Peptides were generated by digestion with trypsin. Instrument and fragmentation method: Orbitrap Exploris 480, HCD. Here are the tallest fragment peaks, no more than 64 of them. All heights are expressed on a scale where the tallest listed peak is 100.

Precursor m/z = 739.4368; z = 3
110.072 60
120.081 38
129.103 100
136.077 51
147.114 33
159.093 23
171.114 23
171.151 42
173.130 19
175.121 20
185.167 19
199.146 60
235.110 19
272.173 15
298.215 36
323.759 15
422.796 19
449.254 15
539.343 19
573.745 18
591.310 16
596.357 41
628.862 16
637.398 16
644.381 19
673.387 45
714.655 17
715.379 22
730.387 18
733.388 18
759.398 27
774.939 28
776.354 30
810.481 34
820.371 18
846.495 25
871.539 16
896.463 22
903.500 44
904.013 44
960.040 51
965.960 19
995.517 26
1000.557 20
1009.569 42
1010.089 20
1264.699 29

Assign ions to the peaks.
[(175.121, "y(1)"), (644.381, "y(6)"), (759.398, "y(7)"), (896.463, "y(8)"), (995.517, "y(9)"), (1264.699, "y(12)"), (774.939, "y(15)^2"), (810.481, "y(16)^2"), (903.500, "y(18)^2"), (960.040, "y(19)^2"), (1009.569, "y(20)^2"), (199.146, "b(2)"), (298.215, "b(3)"), (673.387, "y(13)-H2O^2"), (1000.557, "y(20)-H2O^2"), (171.151, "a(2)"), (171.114, "internal-GI"), (110.072, "immonium H")]

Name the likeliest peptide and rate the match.
  VVVLDAAGKVVGIVHDGDLLAR (firm, 99%)

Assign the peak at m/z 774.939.
m/z 774.939 is assigned as y(15)^2, that is, the last 15 residues (GKVVGIVHDGDLLAR), charge 2+.

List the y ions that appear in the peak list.
y1, y6, y7, y8, y9, y12, y15, y16, y18, y19 and y20.

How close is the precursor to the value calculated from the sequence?
Against the calculated m/z of 739.4302, the error is +8.9 ppm.